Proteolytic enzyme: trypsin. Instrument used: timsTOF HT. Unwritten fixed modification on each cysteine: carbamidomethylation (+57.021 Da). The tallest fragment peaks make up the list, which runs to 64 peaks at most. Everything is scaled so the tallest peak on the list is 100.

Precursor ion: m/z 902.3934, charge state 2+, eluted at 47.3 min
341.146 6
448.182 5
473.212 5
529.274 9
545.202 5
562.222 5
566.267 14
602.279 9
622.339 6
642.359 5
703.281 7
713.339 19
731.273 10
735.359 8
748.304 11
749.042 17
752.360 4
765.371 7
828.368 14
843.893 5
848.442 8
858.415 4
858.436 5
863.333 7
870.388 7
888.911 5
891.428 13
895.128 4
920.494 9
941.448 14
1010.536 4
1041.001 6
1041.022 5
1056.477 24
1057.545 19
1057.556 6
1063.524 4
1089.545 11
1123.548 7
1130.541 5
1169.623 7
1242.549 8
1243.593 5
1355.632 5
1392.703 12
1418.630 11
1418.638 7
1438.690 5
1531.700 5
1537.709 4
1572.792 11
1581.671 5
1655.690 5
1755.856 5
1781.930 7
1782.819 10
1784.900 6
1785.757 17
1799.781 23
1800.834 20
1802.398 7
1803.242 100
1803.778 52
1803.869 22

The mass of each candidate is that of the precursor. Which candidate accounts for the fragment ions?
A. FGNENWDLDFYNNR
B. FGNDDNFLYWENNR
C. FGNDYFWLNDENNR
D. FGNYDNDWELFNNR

A, namely FGNENWDLDFYNNR.

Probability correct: 0.99
Identified fragments: b4 at 448.182 | b5-17 at 545.202 | b5 at 562.222 | y4 at 566.267 | y5 at 713.339 | b6-17 at 731.273 | b6 at 748.304 | y6 at 828.368 | b7 at 863.333 | y7 at 941.448 | y8 at 1056.477 | y9 at 1242.549 | y12-18 at 1581.671 | precursor at 1803.778